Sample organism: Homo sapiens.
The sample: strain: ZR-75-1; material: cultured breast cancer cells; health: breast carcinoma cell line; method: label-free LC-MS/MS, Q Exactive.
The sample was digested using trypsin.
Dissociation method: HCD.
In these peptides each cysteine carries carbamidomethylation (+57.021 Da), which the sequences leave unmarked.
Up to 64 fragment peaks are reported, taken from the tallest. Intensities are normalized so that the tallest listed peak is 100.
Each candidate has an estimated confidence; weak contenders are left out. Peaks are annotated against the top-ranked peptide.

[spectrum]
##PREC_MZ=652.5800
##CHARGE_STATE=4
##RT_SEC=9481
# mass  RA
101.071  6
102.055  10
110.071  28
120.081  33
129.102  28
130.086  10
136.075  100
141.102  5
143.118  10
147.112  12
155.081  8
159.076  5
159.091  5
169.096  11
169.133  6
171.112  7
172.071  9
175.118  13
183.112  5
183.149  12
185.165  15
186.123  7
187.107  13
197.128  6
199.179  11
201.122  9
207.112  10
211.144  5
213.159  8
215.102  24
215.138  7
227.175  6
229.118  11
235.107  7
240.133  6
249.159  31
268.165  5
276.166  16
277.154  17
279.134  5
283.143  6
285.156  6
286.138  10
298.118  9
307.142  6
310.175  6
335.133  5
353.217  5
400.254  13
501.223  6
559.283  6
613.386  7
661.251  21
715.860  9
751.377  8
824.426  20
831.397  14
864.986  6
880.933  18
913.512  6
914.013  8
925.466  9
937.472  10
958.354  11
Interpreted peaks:
175.118	y1 +R
276.166	y2 +T
559.283	y5 +GPE
715.860	y12^2+
751.377	y13^2+ +A
831.397	y14^2+ +C
880.933	y15^2+ +V
937.472	y16^2+ +L
215.102	b2 +VD
286.138	b3 +A
187.107	a2
285.156	internal-GNL
335.133	internal-YGN
102.055	immonium E
110.071	immonium H
120.081	immonium F
136.075	immonium Y
Top candidate: VDAYGNLLVCAHGFNFIRGPETR selected as M+1 - 0.90
Mods: only the fixed ones | Protein match: Cytosolic purine 5'-nucleotidase (NT5C2, P49902) | Measured neutral mass: 2606.291 Da (M+1 peak) | Order not fixed by the main ion series: V1-D2, Y4-L7, H12-R18, G19-E21